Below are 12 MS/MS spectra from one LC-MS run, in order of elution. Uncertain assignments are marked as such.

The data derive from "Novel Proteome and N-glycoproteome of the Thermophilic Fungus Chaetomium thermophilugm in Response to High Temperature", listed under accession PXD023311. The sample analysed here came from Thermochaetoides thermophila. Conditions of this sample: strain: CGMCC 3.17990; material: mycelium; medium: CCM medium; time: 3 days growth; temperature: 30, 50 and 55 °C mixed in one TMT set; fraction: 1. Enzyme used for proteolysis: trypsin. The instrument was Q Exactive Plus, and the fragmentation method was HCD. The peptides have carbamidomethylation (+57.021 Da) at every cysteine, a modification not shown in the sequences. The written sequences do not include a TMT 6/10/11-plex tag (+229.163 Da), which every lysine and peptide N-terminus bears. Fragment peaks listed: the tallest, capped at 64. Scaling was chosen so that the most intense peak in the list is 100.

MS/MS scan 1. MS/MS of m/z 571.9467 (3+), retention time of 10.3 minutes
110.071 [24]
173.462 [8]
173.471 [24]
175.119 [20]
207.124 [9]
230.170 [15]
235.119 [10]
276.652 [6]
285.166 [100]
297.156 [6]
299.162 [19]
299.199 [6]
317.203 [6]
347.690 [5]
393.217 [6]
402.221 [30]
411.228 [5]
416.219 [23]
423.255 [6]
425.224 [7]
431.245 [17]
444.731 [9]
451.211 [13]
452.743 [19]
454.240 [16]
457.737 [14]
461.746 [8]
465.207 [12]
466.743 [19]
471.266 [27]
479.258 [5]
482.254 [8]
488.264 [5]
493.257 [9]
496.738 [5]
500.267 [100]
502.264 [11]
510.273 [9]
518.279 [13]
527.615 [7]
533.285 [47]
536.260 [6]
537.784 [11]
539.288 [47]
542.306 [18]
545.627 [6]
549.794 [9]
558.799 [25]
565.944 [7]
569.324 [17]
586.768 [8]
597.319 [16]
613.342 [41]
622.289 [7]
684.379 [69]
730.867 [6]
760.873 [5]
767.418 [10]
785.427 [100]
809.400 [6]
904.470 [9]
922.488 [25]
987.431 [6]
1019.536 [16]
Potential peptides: {"SNS(ph)PPHTAAAPAQR": "firm"}
Error: -0.9 ppm | Matched intensity: 74% | Bonds covered: 11 of 13 | Protein's organism: Chaetomium thermophilum | Order taken from the database: P11-Q13
Matched peaks:
b(3)-98 500.267
y(2)-18 285.166
y(8) 785.427
y(7) 684.379
precursor-98^3 539.288
y(6) 613.342
y(4) 471.266
y(9) 922.488
y(11)^2 558.799
imm. H 110.071
b(6)-98^2 416.219
y(1) 175.119
b(7)-98^2 466.743
y(9)-18^2 452.743
y(5) 542.306
b(2) 431.245
b(4)-98 597.319
y(10) 1019.536
y(4)-17 454.240
intact tag 230.170
b(6)^2 465.207
b(8)-98^2 502.264
b(9)-98^2 537.784
y(8)-18 767.418
internal PH 235.119
y(9)-18 904.470
y(11)-18^2 549.794
internal PH-28 207.124
y(10)^2 510.273
y(9)^2 461.746
b(9)^2 586.768
b(10)^2 622.289
precursor-18^3 565.944
internal PAQ 297.156
b(1) 317.203
y(8)^2 393.217

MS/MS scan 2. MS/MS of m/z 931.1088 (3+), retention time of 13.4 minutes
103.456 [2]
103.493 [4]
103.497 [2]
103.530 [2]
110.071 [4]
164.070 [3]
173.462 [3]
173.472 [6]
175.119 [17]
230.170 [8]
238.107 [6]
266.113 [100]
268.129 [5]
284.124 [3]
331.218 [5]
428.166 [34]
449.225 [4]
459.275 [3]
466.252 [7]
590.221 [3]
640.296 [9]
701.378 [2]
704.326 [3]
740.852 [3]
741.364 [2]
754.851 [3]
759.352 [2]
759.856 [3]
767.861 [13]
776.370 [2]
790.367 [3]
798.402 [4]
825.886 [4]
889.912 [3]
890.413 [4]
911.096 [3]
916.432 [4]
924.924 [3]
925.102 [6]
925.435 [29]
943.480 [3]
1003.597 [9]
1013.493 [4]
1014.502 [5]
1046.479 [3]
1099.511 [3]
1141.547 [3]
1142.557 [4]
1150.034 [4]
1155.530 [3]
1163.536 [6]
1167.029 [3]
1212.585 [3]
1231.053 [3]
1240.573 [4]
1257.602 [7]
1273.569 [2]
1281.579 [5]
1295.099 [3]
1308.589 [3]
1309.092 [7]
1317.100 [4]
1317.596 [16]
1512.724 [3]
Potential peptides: {"TQNQNQAQDQTAAQSQGFQPGHR with a sodium ion in place of a proton (+21.982 Da); the site is not settled": "good"}
Protein's organism: Chaetomium thermophilum
Matched peaks:
precursor-17^3 925.435
y(1) 175.119
intact tag 230.170
y(4) 466.252
b(22)^2 1309.092
precursor-18^3 925.102
b(7) 1014.502
b(1) 331.218
y(10) iso1 1142.557
y(7) 798.402
y(4)-17 449.225
imm. H 110.071
y(9) 1013.493
y(21)^2 1167.029
b(6) 943.480
y(14) 1512.724
y(10) 1141.547
y(11) 1212.585
b(2) 459.275
y(22)^2 1231.053
y(17)^2 924.924
b(4) 701.378

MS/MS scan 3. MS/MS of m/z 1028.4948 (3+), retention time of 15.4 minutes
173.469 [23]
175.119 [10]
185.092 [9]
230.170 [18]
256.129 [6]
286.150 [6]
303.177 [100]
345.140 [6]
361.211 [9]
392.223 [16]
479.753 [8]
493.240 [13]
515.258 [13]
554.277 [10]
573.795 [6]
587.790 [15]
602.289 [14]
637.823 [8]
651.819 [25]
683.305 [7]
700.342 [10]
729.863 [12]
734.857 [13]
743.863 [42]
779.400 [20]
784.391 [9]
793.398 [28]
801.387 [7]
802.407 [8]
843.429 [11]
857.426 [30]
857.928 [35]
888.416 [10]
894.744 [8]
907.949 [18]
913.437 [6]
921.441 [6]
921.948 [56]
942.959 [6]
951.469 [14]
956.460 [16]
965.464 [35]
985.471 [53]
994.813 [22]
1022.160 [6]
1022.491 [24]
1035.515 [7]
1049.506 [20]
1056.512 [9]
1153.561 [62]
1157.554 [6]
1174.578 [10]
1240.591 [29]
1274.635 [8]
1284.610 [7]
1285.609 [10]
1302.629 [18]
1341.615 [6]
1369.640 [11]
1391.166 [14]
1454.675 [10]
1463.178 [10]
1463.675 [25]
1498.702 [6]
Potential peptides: {"MQSRPESEQPSVQESPAPSAQSPDQR picked at isotope +1": "firm"}
Matched intensity: 76% | Bonds covered: 18 of 25 | Protein's organism: Chaetomium thermophilum | Order taken from the database: Q2-E6, S7-E8, A20-Q21, P23-D24
Matched peaks:
y(2) 303.177
y(11) 1153.561
b(14)^2 921.948
y(9) 985.471
b(11)^2 743.863
b(15)^2 965.464
b(13)^2 iso1 857.928
b(13)^2 857.426
y(12) 1240.591
b(12)^2 793.398
b(9)^2 651.819
precursor-17^3 1022.491
b(17)^2 1049.506
intact tag 230.170
b(9) 1302.629
b(15)-18^2 956.460
b(8)^2 587.790
y(5) 602.289
y(4) 515.258
y(9)^2 493.240
b(11)-18^2 734.857
y(13) 1369.640
b(8) 1174.578
y(1) 175.119
b(9)-17 1285.609
b(25)^2 1454.675
b(10)^2 700.342
y(8) 888.416
b(12)-18^2 784.391
internal PS 185.092
y(10) 1056.512
b(1) 361.211
a(9) 1274.635
b(6)^2 479.753
y(7) 801.387
b(22)^2 1284.610
precursor-18^3 1022.160
b(14)-17^2 913.437
b(8)-17 1157.554
y(2)-17 286.150
internal SEQ 345.140
internal SPA 256.129

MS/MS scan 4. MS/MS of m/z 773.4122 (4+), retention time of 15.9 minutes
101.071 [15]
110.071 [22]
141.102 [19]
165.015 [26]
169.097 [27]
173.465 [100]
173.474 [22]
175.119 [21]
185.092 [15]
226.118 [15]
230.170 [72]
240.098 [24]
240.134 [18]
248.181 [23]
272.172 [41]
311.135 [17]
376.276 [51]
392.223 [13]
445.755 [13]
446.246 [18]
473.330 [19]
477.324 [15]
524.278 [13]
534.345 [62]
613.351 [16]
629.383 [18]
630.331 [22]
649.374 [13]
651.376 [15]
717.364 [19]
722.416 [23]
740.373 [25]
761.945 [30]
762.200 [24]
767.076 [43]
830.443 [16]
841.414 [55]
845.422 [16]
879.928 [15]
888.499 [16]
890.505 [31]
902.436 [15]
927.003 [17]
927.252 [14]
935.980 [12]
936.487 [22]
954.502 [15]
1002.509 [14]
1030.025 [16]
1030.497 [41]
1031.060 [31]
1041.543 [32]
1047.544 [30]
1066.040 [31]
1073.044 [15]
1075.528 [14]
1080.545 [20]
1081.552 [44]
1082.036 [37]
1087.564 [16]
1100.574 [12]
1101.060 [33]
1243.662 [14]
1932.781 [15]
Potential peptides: {"ESPSSQGQPSSKPDTSAAPAAN(deam)GTK picked at isotope +2": "good"}
Matched intensity: 33% | Bonds covered: 13 of 24 | Protein's organism: Chaetomium thermophilum | Order taken from the database: E1-S2, P3-S4, P9-D14, T15-S16, P19-A21
Matched peaks:
intact tag 230.170
y(3) 534.345
y(1) 376.276
b(8) 1030.497
b(18)^2 1101.060
b(14)^2 iso1 936.487
b(4) 630.331
b(5) 717.364
b(2) 446.246
internal PSSK 629.383
internal AAP 240.134
b(6) 845.422
b(16)^2 1030.025
y(7) 888.499
imm. Q 101.071
b(7) 902.436
y(2) 477.324
a(8) 1002.509
y(4) 649.374
b(14)^2 935.980
y(10)-17 1100.574

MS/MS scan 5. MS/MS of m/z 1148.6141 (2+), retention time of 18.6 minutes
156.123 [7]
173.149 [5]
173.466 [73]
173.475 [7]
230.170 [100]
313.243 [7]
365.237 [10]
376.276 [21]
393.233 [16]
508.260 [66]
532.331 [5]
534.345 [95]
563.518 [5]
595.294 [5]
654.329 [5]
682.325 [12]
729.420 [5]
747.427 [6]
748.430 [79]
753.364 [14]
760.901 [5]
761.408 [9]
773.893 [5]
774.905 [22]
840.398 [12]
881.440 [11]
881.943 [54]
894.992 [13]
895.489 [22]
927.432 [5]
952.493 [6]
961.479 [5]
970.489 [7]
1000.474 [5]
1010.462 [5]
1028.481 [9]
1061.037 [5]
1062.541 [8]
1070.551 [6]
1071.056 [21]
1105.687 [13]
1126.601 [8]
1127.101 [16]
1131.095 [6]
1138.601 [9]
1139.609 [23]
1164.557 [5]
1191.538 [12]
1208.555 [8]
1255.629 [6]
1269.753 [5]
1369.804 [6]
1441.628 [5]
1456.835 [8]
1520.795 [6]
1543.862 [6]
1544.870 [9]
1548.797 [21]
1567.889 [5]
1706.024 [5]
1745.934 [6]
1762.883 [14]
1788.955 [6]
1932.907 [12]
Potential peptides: {"YDSSASSTYKPN(deam)GTK picked at isotope +2": "good"}
Matched intensity: 45% | Bonds covered: 12 of 14 | Protein's organism: Chaetomium thermophilum | Order taken from the database: P11-N12, G13-T14
Matched peaks:
intact tag 230.170
y(3) 534.345
b(2) 508.260
b(10)^2 774.905
y(1) 376.276
b(10) 1548.797
b(1) 393.233
b(5) 753.364
b(9) 1191.538
b(4) 682.325
b(6) 840.398
a(1) 365.237
b(8) 1028.481
precursor-18^2 1138.601
a(10) 1520.795
a(8) 1000.474
b(8)-18 1010.462
a(4) 654.329
b(3) 595.294
b(7) 927.432

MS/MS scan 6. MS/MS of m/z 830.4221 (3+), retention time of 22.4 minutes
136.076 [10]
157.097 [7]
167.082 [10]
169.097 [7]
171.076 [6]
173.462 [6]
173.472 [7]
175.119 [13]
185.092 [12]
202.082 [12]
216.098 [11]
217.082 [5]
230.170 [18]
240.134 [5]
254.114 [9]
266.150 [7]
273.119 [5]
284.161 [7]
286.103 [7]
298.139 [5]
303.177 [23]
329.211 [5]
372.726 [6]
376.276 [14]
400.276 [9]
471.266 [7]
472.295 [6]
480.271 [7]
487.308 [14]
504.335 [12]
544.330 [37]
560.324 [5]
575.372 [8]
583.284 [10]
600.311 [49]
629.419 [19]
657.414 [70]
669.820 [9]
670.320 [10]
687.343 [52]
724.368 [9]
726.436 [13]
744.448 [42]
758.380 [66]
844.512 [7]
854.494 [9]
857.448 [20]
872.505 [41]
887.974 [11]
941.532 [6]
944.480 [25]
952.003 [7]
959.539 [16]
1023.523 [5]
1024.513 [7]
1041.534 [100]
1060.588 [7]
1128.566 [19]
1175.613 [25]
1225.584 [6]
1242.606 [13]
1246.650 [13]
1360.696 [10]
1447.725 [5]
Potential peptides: {"GLSGLSQSTDANSPSVASPAEQR picked at isotope +1": "firm"}
Matched intensity: 85% | Bonds covered: 19 of 22 | Protein's organism: Chaetomium thermophilum | Order taken from the database: G1-L2, P19-E21
Matched peaks:
y(10) 1041.534
b(5) 657.414
y(7) 758.380
y(6) 687.343
y(5) 600.311
b(6) 744.448
b(7) 872.505
b(4) 544.330
b(10) 1175.613
y(9) 944.480
y(2) 303.177
y(8) 857.448
a(5) 629.419
y(11) 1128.566
intact tag 230.170
b(8) 959.539
b(3) 487.308
y(12) 1242.606
y(1) 175.119
b(6)-18 726.436
b(11) 1246.650
internal SP 185.092
internal NS 202.082
internal SQ 216.098
internal SP-18 167.082
y(5)-17 583.284
b(12) 1360.696
y(6)-17 670.320
b(2) 400.276
b(7)-18 854.494
internal PA 169.097
y(10)-17 1024.513
internal PSV-18 266.150
b(9) 1060.588
internal SP-28 157.097
a(7) 844.512
internal PSV 284.161
b(8)-18 941.532
y(12)-17 1225.584
y(10)-18 1023.523
internal ANS 273.119
internal TD 217.082
b(13) 1447.725
internal PAE 298.139

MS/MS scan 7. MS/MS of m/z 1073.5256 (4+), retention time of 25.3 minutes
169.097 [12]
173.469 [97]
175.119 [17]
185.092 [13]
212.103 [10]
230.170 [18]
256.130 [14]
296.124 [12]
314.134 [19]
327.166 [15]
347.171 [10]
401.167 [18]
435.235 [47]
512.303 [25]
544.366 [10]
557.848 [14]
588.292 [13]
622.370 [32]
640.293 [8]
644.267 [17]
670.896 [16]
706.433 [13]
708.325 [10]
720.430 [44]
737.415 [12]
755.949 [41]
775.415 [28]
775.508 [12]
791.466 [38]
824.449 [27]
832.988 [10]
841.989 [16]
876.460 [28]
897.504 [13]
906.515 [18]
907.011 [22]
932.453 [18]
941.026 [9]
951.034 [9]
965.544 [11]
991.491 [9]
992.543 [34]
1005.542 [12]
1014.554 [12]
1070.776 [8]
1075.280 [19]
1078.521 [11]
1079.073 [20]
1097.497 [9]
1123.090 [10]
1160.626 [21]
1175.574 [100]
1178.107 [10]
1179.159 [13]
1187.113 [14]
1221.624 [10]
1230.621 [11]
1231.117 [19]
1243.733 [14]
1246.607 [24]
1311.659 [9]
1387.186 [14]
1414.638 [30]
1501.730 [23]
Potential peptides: {"STKPIEEPVAATESEESESP(ox)TDPSAAPSDTPSMALTR picked at isotope +1": "fair", "STKPIEEPVAATESEESESPTDP(ox)SAAPSDTPSMALTR picked at isotope +1": "speculative"}
The site of the modification is ambiguous.
Protein's organism: Chaetomium thermophilum
Matched peaks (first sequence):
y(11) 1175.574
b(9)^2 720.430
b(10)^2 755.949
b(11)^2 791.466
b(7)^2 622.370
y(8) 876.460
y(7) 775.415
y(12) 1246.607
y(15) 1501.730
b(13)^2 iso1 907.011
b(16)^2 1079.073
b(19)^2 iso1 1231.117
internal TDP 314.134
intact tag 230.170
internal TDPS 401.167
b(13)^2 906.515
y(1) 175.119
b(12)^2 841.989
b(8)^2 670.896
internal PSAA 327.166
b(7) 1243.733
b(6)^2 557.848
b(18)^2 1187.113
internal PSA 256.130
y(11)^2 588.292
b(13)-18^2 897.504
internal PS 185.092
b(15)-18^2 1005.542
b(15)^2 1014.554
b(3) 775.508
internal AP 169.097
internal TDP-18 296.124
y(10) 1078.521
b(19)^2 1230.621
b(12)-18^2 832.988
b(19)-18^2 1221.624
b(18)-18^2 1178.107
b(14)-18^2 941.026
y(9) 991.491

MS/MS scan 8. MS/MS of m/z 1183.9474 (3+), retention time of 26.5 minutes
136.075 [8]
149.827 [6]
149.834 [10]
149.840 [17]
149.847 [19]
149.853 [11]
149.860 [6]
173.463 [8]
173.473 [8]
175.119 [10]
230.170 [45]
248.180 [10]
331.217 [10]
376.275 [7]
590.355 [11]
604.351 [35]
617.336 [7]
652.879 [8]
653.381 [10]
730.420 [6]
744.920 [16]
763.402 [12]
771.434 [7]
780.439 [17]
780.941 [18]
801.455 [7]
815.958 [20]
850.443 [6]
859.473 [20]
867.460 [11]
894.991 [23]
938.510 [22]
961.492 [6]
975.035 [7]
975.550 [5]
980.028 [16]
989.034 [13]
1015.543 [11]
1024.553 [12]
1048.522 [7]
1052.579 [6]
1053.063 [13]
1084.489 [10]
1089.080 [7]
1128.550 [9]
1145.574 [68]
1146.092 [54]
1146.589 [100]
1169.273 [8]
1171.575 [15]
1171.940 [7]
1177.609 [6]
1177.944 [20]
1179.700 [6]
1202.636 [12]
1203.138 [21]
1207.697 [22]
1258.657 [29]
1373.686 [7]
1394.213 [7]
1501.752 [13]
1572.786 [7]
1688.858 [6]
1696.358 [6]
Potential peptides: {"TTTTESKPPSAASASTAGADIPSCALSGLANR picked at isotope +1": "firm"}
Matched intensity: 79% | Bonds covered: 23 of 31 | Protein's organism: Chaetomium thermophilum | Order taken from the database: T2-E5, P9-S10, S27-N31
Matched peaks:
b(20)^2 iso1 1146.589
y(11) 1145.574
b(20)^2 1146.092
intact tag 230.170
b(7)^2 604.351
y(12) 1258.657
b(14)^2 894.991
b(15)^2 938.510
b(7) 1207.697
b(21)^2 iso1 1203.138
b(13)^2 859.473
b(12)^2 815.958
precursor-17^3 1177.944
b(11)^2 iso1 780.941
b(11)^2 780.439
b(10)^2 744.920
b(16)-18^2 980.028
y(25)^2 1171.575
b(18)^2 1053.063
y(15) 1501.752
b(16)^2 989.034
b(5) 763.402
b(17)^2 1024.553
b(21)^2 1202.636
b(17)-18^2 1015.543
b(1) 331.217
y(1) 175.119
b(8)^2 iso1 653.381
y(11)-17 1128.550
b(8)^2 652.879
y(13) 1373.686
y(6) 617.336
y(16) 1572.786
y(8) 801.455
y(10) 1048.522
b(11)-18^2 771.434
y(9) 961.492
y(7) 730.420
precursor-18^3 1177.609
a(7) 1179.700
b(6) 850.443

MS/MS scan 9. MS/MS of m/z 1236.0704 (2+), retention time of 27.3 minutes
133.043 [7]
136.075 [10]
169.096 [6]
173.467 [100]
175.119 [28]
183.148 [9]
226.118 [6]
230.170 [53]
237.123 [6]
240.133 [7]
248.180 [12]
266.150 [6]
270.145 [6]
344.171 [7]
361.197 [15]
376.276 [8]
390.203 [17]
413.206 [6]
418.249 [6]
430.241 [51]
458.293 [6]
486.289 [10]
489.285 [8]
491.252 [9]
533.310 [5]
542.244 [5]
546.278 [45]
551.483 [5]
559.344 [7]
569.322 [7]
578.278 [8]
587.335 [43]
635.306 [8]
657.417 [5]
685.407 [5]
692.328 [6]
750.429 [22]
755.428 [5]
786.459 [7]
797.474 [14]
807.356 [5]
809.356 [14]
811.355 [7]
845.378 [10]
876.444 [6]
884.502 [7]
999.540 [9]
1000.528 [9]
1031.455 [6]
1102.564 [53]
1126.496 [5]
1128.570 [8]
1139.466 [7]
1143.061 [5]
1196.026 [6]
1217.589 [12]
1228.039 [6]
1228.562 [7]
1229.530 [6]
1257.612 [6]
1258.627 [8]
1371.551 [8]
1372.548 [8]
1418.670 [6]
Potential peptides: {"CTSGGNCSTVN(deam)GAVTIDANWR picked at isotope +1": "fair", "CTSGGN(deam)CSTVN(deam)GAVTIDANWR": "speculative"}
The 1 Da shift has two readings: isotope or deamidation.
Protein's organism: Chaetomium thermophilum
Matched peaks (first sequence):
intact tag 230.170
y(10) 1102.564
y(4) 546.278
y(1) 175.119
b(1) 390.203
y(2) 361.197
y(11) 1217.589
b(2) 491.252
b(4) 635.306
b(3) 578.278
imm. C(cam) 133.043
y(2)-17 344.171
b(5) 692.328

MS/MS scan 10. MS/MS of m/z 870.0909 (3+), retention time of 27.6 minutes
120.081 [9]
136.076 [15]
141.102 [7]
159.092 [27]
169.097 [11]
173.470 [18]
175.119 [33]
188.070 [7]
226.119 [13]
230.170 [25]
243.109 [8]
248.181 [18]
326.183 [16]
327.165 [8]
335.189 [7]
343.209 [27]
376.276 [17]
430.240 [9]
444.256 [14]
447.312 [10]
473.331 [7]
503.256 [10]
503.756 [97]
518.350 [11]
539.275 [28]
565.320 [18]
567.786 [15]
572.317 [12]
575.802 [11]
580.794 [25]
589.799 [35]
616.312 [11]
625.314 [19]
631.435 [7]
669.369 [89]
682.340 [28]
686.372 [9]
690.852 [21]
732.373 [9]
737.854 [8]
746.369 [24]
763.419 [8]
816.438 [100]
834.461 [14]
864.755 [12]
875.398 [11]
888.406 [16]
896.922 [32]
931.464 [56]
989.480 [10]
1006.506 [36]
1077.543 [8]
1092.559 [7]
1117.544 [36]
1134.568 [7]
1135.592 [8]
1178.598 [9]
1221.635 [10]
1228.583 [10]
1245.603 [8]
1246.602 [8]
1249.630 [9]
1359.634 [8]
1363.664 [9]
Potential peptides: {"RSETWN(deam)ATANQWDFPQTPAR picked at isotope +2": "fair", "RSETWNATANQWDFPQTPAR picked at isotope +3": "speculative", "RSETWNATAN(deam)QWDFPQTPAR picked at isotope +2": "speculative"}
The 1 Da shift has two readings: isotope or deamidation.
Protein's organism: Chaetomium thermophilum
Matched peaks (first sequence):
y(7) 816.438
y(6) 669.369
y(8) 931.464
y(9) 1117.544
y(1) 175.119
y(3) 343.209
imm. W 159.092
intact tag 230.170
y(3)-17 326.183
y(4) 444.256
y(5) 572.317
y(10)-17 1228.583
imm. F 120.081
b(4)-17 686.372
y(10) iso1 1246.602
internal PQT 327.165
y(10) 1245.603
y(11) 1359.634
y(6)^2 335.189

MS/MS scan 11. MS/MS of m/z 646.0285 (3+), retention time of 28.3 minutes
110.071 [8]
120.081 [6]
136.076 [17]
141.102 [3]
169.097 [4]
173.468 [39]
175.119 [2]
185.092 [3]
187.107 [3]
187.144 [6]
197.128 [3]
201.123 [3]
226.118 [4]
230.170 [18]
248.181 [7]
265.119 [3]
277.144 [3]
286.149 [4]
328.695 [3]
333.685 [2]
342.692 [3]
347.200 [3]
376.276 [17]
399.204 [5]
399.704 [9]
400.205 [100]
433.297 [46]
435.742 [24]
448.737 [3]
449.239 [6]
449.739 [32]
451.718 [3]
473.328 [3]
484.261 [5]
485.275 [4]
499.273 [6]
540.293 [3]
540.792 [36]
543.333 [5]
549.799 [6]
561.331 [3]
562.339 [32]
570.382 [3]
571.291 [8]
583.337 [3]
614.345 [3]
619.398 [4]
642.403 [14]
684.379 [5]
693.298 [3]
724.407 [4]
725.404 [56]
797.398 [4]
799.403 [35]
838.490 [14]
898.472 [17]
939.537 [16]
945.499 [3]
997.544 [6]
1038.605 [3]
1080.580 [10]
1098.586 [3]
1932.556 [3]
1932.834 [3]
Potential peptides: {"N(deam)HSLDVVTIYEGK picked at isotope +2": "good"}
Matched intensity: 54% | Bonds covered: 8 of 12 | Protein's organism: Chaetomium thermophilum | Order taken from the database: N1-D5
Matched peaks:
b(5)^2 iso2 400.205
y(4) 725.404
y(2) 433.297
y(3) 562.339
b(6)^2 iso2 449.739
intact tag 230.170
y(1) 376.276
imm. Y 136.076
y(6) 939.537
y(5) 838.490
b(5)^2 iso1 399.704
imm. H 110.071
b(6)^2 iso1 449.239
b(5)^2 399.204
b(5) 797.398
b(6)^2 448.737
y(7) 1038.605

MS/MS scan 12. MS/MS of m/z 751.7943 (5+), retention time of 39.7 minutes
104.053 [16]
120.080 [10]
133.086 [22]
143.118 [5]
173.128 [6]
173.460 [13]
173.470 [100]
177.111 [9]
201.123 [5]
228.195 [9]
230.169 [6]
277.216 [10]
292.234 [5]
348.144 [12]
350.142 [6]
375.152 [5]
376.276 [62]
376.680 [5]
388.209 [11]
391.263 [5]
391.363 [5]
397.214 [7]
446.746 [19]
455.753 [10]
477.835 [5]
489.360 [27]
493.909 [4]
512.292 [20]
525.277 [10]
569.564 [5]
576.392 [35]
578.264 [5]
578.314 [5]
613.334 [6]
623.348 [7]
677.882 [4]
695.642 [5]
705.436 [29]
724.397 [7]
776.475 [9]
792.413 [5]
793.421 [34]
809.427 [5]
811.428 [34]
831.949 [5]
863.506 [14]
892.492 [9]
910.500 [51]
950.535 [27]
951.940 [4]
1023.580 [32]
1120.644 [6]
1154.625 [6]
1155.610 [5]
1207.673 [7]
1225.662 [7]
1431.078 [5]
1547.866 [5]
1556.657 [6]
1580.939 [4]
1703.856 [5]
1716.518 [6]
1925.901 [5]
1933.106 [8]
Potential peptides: {"YN(deam)LTSVLMAMGITDVFSSSANLSGISSAESLK picked at isotope +2": "fair"}
Matched peaks:
y(1) 376.276
y(3) 576.392
y(4) 705.436
y(7) 950.535
y(2) 489.360
imm. M 104.053
y(6) 863.506
imm. F 120.080
y(5) 776.475
y(10) 1207.673
y(9) 1120.644
intact tag 230.169
internal SSAE 375.152
b(5) 809.427
y(15)-17^2 831.949